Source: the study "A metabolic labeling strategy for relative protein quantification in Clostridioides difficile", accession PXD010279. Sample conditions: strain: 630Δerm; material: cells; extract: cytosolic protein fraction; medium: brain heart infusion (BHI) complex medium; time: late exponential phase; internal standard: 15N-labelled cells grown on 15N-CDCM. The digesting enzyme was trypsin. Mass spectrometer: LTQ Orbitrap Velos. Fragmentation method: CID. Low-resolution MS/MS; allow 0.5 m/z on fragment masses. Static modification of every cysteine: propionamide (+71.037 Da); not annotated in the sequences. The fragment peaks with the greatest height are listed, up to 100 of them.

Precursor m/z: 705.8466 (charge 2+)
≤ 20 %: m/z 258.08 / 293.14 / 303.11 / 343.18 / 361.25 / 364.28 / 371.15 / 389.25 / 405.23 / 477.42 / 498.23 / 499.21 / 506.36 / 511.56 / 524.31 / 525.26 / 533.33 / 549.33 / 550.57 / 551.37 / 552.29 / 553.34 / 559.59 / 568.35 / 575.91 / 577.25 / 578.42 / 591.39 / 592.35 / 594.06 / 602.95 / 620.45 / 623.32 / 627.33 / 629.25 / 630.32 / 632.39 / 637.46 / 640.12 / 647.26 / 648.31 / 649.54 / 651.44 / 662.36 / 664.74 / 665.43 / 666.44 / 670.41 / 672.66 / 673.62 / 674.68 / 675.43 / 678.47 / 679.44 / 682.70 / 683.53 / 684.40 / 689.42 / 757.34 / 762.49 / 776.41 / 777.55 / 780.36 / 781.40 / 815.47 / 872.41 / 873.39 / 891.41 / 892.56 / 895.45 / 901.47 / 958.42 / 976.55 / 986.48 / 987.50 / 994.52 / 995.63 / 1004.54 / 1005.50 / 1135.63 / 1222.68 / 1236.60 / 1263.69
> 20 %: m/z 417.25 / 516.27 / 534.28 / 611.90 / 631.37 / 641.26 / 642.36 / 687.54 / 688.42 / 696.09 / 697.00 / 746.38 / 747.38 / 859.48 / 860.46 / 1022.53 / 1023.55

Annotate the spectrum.
y7 at 859.48 | y6 at 746.38 | y8 at 1022.53 | y5 at 631.37 | y8 isotope at 1023.55 | y3 at 417.25 | y7 isotope at 860.46 | y10++ at 611.90 | y4 at 516.27 | b5-H2O at 534.28 | y6 isotope at 747.38 | y10-H2O++ at 602.95 | b6 at 665.43 | b5 at 552.29 | b9 at 994.52 | b4-H2O at 371.15 | b7 at 780.36 | y5 isotope at 632.39 | a5 at 524.31 | b9-H2O at 976.55 | y10 at 1222.68 | y8-H2O at 1004.54 | b11 at 1236.60 | y9 at 1135.63 | y9++ at 568.35 | b4 at 389.25 | b6 isotope at 666.44 | b7-H2O at 762.49 | b7 isotope at 781.40 | b3-H2O at 258.08 | b5 isotope at 553.34 | b8 at 895.45 | a4 at 361.25 | b9 isotope at 995.63

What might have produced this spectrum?
TSSLYIDDVNQR
Certainty: very high

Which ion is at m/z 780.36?
For m/z 780.36, the assignment is b7: the first 7 residues (TSSLYID), charge 1+.

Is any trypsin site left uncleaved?
No site was missed.

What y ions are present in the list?
y3, y4, y5, y6, y7, y8, y9 and y10.

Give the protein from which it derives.
Aldehyde-alcohol dehydrogenase (adhE1, Q184F6), residues 371 to 382.